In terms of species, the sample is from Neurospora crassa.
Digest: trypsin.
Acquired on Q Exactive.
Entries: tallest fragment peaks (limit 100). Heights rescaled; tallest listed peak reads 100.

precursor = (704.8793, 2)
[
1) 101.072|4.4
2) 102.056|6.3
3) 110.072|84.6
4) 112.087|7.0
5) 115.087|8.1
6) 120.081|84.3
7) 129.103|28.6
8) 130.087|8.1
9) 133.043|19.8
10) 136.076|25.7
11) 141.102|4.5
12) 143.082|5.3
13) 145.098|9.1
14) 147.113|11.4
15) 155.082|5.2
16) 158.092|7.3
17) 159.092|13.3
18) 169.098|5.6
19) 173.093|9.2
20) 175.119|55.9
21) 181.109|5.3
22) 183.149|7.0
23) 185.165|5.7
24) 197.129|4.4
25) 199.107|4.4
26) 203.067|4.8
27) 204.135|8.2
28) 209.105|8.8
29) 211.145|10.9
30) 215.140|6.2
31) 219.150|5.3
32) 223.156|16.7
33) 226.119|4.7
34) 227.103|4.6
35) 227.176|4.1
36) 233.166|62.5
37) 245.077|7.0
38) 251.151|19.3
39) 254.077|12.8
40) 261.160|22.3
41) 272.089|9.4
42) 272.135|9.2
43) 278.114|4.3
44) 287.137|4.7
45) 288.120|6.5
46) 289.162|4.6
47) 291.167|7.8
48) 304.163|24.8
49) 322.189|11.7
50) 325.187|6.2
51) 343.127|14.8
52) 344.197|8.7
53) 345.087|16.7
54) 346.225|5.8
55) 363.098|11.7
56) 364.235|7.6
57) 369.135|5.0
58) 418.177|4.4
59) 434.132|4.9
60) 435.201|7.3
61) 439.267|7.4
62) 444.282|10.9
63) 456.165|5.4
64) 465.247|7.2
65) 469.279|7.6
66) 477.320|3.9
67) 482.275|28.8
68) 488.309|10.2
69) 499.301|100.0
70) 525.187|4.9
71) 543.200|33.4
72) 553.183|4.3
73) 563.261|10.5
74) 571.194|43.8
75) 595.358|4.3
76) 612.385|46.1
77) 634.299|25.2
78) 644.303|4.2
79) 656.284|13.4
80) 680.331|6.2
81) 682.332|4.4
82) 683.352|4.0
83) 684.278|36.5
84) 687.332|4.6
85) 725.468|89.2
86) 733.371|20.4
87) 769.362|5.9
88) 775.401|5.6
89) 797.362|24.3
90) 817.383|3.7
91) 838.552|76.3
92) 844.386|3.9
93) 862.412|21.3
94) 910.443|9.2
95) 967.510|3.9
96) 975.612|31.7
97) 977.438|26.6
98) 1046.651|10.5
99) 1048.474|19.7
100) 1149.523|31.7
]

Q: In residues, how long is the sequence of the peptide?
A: The peptide has 12 residues.

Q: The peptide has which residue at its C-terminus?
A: Arginine (R).

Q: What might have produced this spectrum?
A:
1. DSC[Carbamidomethyl]AHLLIPLNR (fairly high, 90%)

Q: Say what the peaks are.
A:
175.119	y1
289.162	y2
499.301	y4
612.385	y5
725.468	y6
838.552	y7
975.612	y8
488.309	y8^2
1046.651	y9
203.067	b2
363.098	b3
434.132	b4
571.194	b5
684.278	b6
797.362	b7
910.443	b8
158.092	y1-NH3
272.135	y2-NH3
482.275	y4-NH3
595.358	y5-NH3
345.087	b3-H2O
553.183	b5-H2O
543.200	a5
656.284	a6
769.362	a7
181.109	internal AH-CO
183.149	internal IP-CO
209.105	internal AH
211.145	internal IP
223.156	internal HL-CO
227.176	internal LL
251.151	internal HL
322.189	internal AHL
325.187	internal PLN
364.235	internal HLL
369.135	internal C[Carbamidomethyl]AH
456.165	internal SC[Carbamidomethyl]AH
477.320	internal HLLI
110.072	immonium H
112.087	immonium R-NH3
133.043	immonium C(cam)

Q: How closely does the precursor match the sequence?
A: The calculated m/z is 704.8719, so the error is +10.5 ppm.

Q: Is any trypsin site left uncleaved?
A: Count: 0.

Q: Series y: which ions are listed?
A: y1, y2, y4, y5, y6, y7, y8 and y9.